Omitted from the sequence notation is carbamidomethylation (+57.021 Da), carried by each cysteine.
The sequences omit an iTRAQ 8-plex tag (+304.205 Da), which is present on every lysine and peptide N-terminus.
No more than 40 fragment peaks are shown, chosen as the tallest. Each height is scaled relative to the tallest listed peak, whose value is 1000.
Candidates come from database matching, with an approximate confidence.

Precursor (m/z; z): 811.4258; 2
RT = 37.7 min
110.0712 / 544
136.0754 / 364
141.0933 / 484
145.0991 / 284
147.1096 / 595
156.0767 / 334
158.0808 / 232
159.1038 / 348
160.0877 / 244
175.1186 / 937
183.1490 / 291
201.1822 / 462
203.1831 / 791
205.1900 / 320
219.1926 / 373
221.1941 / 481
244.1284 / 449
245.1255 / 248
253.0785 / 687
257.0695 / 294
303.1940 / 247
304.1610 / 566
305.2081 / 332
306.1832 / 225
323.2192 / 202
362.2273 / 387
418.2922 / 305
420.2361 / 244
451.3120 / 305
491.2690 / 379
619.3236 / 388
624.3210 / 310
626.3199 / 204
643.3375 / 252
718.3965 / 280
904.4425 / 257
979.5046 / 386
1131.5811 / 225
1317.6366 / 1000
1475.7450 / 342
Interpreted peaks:
| m/z | ion |
|---|---|
| 175.1186 | y1 |
| 304.1610 | y2 |
| 305.2081 | intact tag |
| 362.2273 | b1 |
| 491.2690 | b2 |
| 619.3236 | b3 |
| 626.3199 | y5-NH3 |
| 643.3375 | y5 |
| 718.3965 | b4 |
| 904.4425 | y7 |
| 979.5046 | b6 |
| 1131.5811 | y9 |
Interpretation: GEQVFNPIEER [99%]
Precursor mass error: -2.7 ppm
Explained intensity: 29%
Bond coverage: 7 of 10
Specificity: one end was not made by the enzyme
Residues the ladder does not order: F5-N6, P7-E9

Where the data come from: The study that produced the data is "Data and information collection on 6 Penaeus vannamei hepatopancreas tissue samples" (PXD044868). organism=Penaeus vannamei. Recorded for this sample: material: hepatopancreas; treatment: white spot syndrome virus infection; time: 12 h post infection. Protein digestion was performed with trypsin. Run on Q Exactive HF.